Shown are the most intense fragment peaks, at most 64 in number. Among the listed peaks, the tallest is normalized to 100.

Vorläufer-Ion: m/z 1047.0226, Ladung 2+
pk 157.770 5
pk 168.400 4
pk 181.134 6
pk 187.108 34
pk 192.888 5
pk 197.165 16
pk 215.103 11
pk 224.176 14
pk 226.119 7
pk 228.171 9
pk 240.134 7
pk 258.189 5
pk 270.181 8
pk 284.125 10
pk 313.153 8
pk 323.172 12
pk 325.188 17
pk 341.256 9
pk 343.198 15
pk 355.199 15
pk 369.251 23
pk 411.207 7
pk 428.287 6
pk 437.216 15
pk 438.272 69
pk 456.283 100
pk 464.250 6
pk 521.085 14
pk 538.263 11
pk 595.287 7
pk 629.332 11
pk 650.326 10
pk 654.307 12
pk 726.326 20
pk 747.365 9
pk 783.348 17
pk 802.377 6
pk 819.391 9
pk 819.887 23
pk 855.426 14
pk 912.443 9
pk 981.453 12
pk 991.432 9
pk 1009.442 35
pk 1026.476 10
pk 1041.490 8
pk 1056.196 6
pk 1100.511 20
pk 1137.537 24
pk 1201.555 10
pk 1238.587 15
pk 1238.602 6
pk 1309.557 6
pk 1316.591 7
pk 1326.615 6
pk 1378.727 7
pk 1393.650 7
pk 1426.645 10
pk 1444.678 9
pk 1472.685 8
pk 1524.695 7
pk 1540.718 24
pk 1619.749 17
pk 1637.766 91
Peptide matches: {"DVKLPPQNTGMGPEKTSFF": "99%"}
Mods: none; Elemental formula: C94H145N23O29S; Precursor error: +0.3 ppm; Cleavages seen: 10 of 18; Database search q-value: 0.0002; Taxon: Caenorhabditis elegans; Termini: one end was not made by the enzyme; Residues whose order the peaks leave open: D1-V2, P6-N8, G10-M11, P13-E14, K15-S17
Ion assignments: b4 456.283, y15 1637.766, b4-H2O 438.272, a2 187.108, y14 1540.718, y10 1100.511, b3-H2O 325.188, y15-H2O 1619.749, internal PPQN 437.216, internal PEK 355.199, b3 343.198, y7 855.426, internal PPQ 323.172, b2 215.103, internal PPQNT 538.263, y5 629.332, y11 1201.555, internal GPE 284.125, y13-NH3 1426.645, y15++ 819.391, y8 912.443, internal VK 228.171, internal VKL 341.256, y2 313.153, internal PQ 226.119, internal PPQNTG 595.287, a4 428.287, internal KTSF 464.250

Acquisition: Source species: Caenorhabditis elegans. Recorded for this sample: strain: syp-4::ha(ie29); gfp::cosa-1(meIs8); genotype: HA-tagged SYP-4, GFP-tagged COSA-1; material: meiotic nuclei from germline; time: young adult (48 hours after L1); medium: peptone-enriched nematode growth medium with E. coli OP50; treatment: bait: anti-HA antibody (SYP-4::HA); extract: anti-HA immunoprecipitation, in-gel digestion. Proteolytic enzyme: chymotrypsin.